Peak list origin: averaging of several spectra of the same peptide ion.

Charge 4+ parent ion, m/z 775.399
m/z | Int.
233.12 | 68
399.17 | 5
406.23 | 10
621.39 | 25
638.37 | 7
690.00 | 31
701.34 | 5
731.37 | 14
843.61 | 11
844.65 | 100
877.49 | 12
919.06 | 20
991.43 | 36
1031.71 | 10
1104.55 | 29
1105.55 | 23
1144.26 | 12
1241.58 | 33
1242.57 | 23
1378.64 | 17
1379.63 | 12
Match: LFEYLQAN[+0.9840]GLNFPVIHHINFPETIDR (confidence 65%); else LFEYLQANGLN[+0.9840]FPVIHHINFPETIDR (confidence 10%); else LFEYLQ[+0.9840]ANGLNFPVIHHINFPETIDR (confidence 10%)
Annotation, assuming the first:
  233.12 a2
  621.39 y10++
  638.37 a5
  690.00 y11++
  843.61 y22-H2O+++
  844.65 y14++
  877.49 y7
  991.43 y8
  1031.71 y17++
  1104.55 y9
  1105.55 y9 isotope
  1144.26 y20-H2O++
  1241.58 y10
  1242.57 y10 isotope
  1378.64 y11
  1379.63 y11 isotope

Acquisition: The sample analysed here came from Zea mays. Fragmentation | HCD. Fragment m/z values are accurate only to about 0.5.